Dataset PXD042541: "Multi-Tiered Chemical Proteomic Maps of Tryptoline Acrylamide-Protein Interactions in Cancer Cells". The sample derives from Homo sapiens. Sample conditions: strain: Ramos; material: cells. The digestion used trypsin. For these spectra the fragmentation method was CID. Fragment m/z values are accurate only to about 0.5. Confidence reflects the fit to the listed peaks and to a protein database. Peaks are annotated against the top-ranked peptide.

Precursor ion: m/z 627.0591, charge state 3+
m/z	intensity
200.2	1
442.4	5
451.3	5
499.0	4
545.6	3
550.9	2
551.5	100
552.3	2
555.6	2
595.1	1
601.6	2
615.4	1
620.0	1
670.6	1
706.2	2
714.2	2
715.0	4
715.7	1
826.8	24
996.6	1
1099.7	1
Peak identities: 451.3 (y(1)), 551.5 (y(9)^3+), 555.6 (y(4)^2+), 714.2 (y(7)^2+), 715.0 (b(10)^2+), 826.8 (y(9)^2+)
Candidate sequences: {"NIPQSTEILK(+304.21)K(+304.21)": 0.99}
Chemical formula: C72[13C]14H149N17[15N]4O24
Monoisotopic mass: 1878.1435 Da
Precursor error: +6.3 ppm
Intensity explained: 83%
Bonds covered: 4 of 10
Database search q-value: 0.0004
Protein: Proteasome assembly chaperone 1 (PSMG1, O95456)
Location: 265-275